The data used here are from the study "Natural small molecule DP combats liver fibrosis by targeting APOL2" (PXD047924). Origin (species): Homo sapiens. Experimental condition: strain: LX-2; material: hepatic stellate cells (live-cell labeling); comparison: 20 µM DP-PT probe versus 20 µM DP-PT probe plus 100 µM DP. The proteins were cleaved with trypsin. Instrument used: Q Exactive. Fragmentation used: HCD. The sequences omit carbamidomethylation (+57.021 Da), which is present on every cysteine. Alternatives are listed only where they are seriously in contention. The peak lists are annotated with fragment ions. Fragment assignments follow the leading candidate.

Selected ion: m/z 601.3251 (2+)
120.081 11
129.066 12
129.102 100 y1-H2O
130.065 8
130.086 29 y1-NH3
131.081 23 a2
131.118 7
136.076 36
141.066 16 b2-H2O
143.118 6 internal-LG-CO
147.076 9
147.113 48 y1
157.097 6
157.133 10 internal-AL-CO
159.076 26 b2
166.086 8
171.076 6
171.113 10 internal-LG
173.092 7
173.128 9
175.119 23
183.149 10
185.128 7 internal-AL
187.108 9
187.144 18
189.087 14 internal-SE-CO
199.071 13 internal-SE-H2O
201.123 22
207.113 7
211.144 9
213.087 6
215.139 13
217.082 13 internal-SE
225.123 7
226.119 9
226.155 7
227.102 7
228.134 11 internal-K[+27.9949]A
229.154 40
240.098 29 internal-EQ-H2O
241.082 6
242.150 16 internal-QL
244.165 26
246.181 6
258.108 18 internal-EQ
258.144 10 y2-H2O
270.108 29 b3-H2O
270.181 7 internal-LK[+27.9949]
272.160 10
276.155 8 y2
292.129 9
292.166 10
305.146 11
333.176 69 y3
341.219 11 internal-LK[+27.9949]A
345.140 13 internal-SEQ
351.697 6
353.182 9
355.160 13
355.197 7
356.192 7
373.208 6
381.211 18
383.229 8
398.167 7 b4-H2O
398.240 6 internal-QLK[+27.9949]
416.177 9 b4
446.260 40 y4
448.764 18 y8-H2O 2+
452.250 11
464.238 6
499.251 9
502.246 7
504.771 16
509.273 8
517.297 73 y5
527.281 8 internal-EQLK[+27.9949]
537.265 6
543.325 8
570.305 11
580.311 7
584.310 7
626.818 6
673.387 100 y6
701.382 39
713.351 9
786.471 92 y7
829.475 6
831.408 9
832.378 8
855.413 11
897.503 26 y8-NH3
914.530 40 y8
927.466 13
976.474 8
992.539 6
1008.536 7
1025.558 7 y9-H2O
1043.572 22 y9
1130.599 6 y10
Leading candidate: ASEQLK[+27.9949]ALGEK (90%)
Calculated monoisotopic mass: 1200.6350 Da; Precursor mass error: +0.5 ppm; Cleavages seen: 10 of 10; Protein: Apolipoprotein A-I (APOA1, P15497); Location: 218-228; Protein's organism: Bos taurus; Order taken from the database: none